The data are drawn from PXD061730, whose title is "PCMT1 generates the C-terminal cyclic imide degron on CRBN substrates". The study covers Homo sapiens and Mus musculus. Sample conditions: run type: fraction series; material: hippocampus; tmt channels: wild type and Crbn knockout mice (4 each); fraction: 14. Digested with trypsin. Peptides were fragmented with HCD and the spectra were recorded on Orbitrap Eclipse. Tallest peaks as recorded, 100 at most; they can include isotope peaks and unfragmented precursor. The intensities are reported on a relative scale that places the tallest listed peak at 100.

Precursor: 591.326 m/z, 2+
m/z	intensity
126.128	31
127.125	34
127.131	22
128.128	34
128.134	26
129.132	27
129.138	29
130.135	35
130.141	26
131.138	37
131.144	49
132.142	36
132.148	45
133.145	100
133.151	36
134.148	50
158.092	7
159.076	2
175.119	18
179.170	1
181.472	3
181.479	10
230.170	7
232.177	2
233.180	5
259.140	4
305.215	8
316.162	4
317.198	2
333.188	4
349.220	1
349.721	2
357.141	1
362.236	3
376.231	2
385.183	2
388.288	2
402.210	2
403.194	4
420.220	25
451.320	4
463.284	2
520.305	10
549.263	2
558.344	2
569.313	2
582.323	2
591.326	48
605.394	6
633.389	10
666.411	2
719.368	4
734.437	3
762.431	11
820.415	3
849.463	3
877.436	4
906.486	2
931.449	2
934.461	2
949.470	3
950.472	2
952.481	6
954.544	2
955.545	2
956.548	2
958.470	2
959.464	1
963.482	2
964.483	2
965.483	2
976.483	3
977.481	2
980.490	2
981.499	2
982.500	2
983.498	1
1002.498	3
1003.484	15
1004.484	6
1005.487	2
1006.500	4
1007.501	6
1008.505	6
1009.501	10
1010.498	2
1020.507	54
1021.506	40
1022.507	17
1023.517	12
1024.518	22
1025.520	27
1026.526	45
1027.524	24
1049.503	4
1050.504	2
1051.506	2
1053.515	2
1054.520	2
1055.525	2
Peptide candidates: {"[+304.2071]-GTGLESGTR": "very strong, 99%"}
Mods: a TMTpro tag on the N-terminus
Formula: C42[13C]7H85N13[15N]2O18
Theoretical neutral mass: 1180.6373 Da
Cleavages seen: 8 of 8
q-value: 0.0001
Peak annotations:
m/z 133.145: reporter ion
m/z 134.148: reporter ion
m/z 131.144: reporter ion
m/z 591.326: prec++
m/z 132.148: reporter ion
m/z 131.138: reporter ion
m/z 132.142: reporter ion
m/z 133.151: reporter ion
m/z 130.135: reporter ion
m/z 128.128: reporter ion
m/z 127.125: reporter ion
m/z 126.128: reporter ion
m/z 129.138: reporter ion
m/z 129.132: reporter ion
m/z 130.141: reporter ion
m/z 128.134: reporter ion
m/z 420.220: y4
m/z 127.131: reporter ion
m/z 175.119: y1
m/z 762.431: b5
m/z 520.305: b3
m/z 633.389: b4
m/z 305.215: intact tag
m/z 158.092: y1-NH3
m/z 605.394: a4
m/z 719.368: y7
m/z 259.140: y2-NH3
m/z 333.188: y3
m/z 316.162: y3-NH3
m/z 403.194: y4-NH3
m/z 362.236: b1
m/z 820.415: y8
m/z 734.437: a5
m/z 849.463: b6
m/z 549.263: y5
m/z 906.486: b7
m/z 463.284: b2
m/z 582.323: prec-H2O++
m/z 402.210: y4-H2O